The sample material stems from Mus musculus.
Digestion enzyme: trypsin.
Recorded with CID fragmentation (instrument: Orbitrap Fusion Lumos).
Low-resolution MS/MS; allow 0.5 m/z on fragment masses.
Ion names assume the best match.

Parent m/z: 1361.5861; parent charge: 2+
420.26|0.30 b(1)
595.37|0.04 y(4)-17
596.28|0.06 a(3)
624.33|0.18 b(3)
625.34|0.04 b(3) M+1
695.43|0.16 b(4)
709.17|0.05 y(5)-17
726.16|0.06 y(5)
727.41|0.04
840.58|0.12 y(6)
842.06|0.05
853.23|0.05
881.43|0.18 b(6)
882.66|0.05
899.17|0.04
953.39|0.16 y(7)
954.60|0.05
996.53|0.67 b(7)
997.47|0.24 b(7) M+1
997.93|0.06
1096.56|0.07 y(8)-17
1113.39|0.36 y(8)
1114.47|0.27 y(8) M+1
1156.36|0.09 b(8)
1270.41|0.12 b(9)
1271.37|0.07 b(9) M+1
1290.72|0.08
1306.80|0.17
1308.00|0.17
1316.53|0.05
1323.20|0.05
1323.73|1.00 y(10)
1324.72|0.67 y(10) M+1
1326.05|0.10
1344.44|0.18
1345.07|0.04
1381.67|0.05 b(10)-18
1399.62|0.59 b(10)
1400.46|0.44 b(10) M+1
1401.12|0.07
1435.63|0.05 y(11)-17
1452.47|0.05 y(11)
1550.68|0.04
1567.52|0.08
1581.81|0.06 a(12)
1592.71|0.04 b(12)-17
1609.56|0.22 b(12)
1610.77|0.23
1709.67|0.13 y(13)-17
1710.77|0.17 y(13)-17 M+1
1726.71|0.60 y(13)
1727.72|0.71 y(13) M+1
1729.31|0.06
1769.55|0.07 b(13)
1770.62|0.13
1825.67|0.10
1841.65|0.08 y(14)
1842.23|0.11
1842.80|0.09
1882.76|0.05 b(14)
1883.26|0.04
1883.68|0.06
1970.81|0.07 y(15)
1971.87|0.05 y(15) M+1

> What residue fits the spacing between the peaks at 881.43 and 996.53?
Here the gap is 115.10, a match for aspartate (D) with its residue mass of 115.03.

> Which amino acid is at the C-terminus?
Arginine [R].

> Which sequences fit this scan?
(tmtpro)-DGFAGEDC(cam)NEPLC(cam)LNNC(cam)YNR [high, 99%]

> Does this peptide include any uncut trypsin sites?
No missed sites.